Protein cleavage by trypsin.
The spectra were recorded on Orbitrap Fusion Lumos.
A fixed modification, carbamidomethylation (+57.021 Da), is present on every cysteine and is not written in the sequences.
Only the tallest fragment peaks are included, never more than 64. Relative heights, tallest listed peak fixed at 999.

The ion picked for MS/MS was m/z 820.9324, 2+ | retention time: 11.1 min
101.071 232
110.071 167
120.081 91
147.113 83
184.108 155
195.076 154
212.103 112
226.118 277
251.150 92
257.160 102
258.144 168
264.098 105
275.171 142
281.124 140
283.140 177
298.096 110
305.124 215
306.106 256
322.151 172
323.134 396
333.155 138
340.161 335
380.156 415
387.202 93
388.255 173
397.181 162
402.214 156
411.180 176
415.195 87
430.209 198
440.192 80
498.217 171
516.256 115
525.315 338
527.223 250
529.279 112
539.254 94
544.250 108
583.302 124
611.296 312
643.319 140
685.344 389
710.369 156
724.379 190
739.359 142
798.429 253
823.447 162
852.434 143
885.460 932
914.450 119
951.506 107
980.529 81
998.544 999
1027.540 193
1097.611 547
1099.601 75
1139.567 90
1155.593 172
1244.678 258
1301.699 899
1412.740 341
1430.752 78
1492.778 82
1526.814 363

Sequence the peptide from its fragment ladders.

Neutral mass 1639.850 Da (precursor m/z 820.9324, 2+).

We read the y series from the C-terminus, starting from water plus a proton (19.018):
y1 147.113: +128.095 = K
y2 275.171: +128.058 = Q
y3 388.255: +113.084 = L/I
y4 525.315: +137.060 = H
y5 685.344: +160.029 = C(+57.02)
y6 798.429: +113.085 = L/I
y7 885.460: +87.031 = S
y8 998.544: +113.084 = L/I
y9 1097.611: +99.067 = V
y10 1244.678: +147.067 = F
y11 1301.699: +57.021 = G
y13 1526.814: +225.115 = a gap that could be P + Q
Mass difference, last y ion to MH+: 114.04 = N

Beginning at a proton (1.007), read the b ions from the N-terminus:
b2 212.103: +211.096 = a gap that could be N + P
b3 340.161: +128.058 = Q
b4 397.181: +57.020 = G
b5 544.250: +147.069 = F
b6 643.319: +99.069 = V

Across the two ladders, b 212.103 to the complement of y 1526.814: 97.05 = P

NPQGFVLSLCHLQK matches; calculated mass 1639.850 Da. The mass differences alone cannot distinguish L from I.

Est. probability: 0.99
Peaks accounted for:
998.54,y8
885.46,y7
1301.70,y11
1097.61,y9
380.16,b4-NH3
323.13,b3-NH3
685.34,y5
1526.81,y13
1412.74,y12-NH3
525.32,y4
340.16,b3
226.12,int(PQ)
1244.68,y10
798.43,y6
527.22,b5-NH3
101.07,Imm-Q
430.21,int(PQGF)
283.14,int(PQG)
411.18,int(LCH)
388.26,y3
322.15,b3-H2O
258.14,y2-NH3
110.07,Imm-H
397.18,b4
184.11,a2
195.08,b2-NH3
275.17,y2
739.36,b13-NH3^2
643.32,b6
333.16,int(QGF)
516.26,a5
212.10,b2
529.28,int(PQGFV)
298.10,int(CH)
544.25,b5
257.16,y2-H2O
251.15,int(HL)
120.08,Imm-F
147.11,y1
980.53,y8-H2O